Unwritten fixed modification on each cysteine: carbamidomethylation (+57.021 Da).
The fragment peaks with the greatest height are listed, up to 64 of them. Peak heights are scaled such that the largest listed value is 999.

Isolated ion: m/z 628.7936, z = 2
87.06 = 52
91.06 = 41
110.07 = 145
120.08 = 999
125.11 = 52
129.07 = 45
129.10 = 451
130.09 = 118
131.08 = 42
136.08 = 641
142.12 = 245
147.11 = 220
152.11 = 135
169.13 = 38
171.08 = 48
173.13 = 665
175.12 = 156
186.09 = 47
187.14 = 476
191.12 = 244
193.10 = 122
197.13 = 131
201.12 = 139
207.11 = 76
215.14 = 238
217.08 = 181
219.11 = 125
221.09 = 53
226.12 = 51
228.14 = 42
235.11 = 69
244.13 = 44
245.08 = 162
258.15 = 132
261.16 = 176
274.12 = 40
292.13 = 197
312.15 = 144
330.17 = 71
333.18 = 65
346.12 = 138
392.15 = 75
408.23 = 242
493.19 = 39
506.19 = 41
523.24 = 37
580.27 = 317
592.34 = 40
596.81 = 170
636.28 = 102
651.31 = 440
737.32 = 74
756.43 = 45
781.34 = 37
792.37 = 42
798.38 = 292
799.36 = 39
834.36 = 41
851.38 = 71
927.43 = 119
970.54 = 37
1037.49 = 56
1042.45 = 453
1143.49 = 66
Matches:
- LTDEFAGDFNK, 99%
Elemental formula: C56H81N13O20
Theoretical neutral mass: 1255.5721 Da
Mass error: +0.4 ppm
Neutral mass: 1255.573 Da
Residues the ladder does not order: none
Assigned peaks:
87.06 = 52 "Imm-N"
91.06 = 41 "?"
110.07 = 145 "?"
120.08 = 999 "Imm-F"
125.11 = 52 "?"
129.07 = 45 "int. AG"
129.10 = 451 "y1-H2O"
130.09 = 118 "y1-NH3"
131.08 = 42 "?"
136.08 = 641 "?"
142.12 = 245 "?"
147.11 = 220 "y1"
152.11 = 135 "?"
169.13 = 38 "?"
171.08 = 48 "?"
173.13 = 665 "?"
175.12 = 156 "?"
186.09 = 47 "?"
187.14 = 476 "a2"
191.12 = 244 "int. FA-CO"
193.10 = 122 "?"
197.13 = 131 "b2-H2O"
201.12 = 139 "?"
207.11 = 76 "?"
215.14 = 238 "b2"
217.08 = 181 "int. TD"
219.11 = 125 "int. FA"
221.09 = 53 "?"
226.12 = 51 "?"
228.14 = 42 "?"
235.11 = 69 "?"
244.13 = 44 "y2-NH3"
245.08 = 162 "int. DE"
258.15 = 132 "?"
261.16 = 176 "y2"
274.12 = 40 "?"
292.13 = 197 "?"
312.15 = 144 "b3-H2O"
330.17 = 71 "b3"
333.18 = 65 "?"
346.12 = 138 "int. TDE"
392.15 = 75 "int. DEF"
408.23 = 242 "y3"
493.19 = 39 "int. TDEF"
506.19 = 41 "?"
523.24 = 37 "y4"
580.27 = 317 "y5"
592.34 = 40 "?"
596.81 = 170 "?"
636.28 = 102 "?"
651.31 = 440 "y6"
737.32 = 74 "?"
756.43 = 45 "?"
781.34 = 37 "y7-NH3"
792.37 = 42 "?"
798.38 = 292 "y7"
799.36 = 39 "?"
834.36 = 41 "?"
851.38 = 71 "?"
927.43 = 119 "y8"
970.54 = 37 "?"
1037.49 = 56 "?"
1042.45 = 453 "y9"
1143.49 = 66 "y10"

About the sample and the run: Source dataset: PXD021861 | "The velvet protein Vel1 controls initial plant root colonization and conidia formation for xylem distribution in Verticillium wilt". Derived from Verticillium dahliae JR2. Sample details: strain: JR2; material: mycelium; medium: potato dextrose medium; time: 72 h growth; extract: GFP-Trap affinity pull-down. Proteolysis was carried out with trypsin. The instrument was Q Exactive HF. Processing: isotope clusters collapsed and converted to charge 1; other peaks left as measured.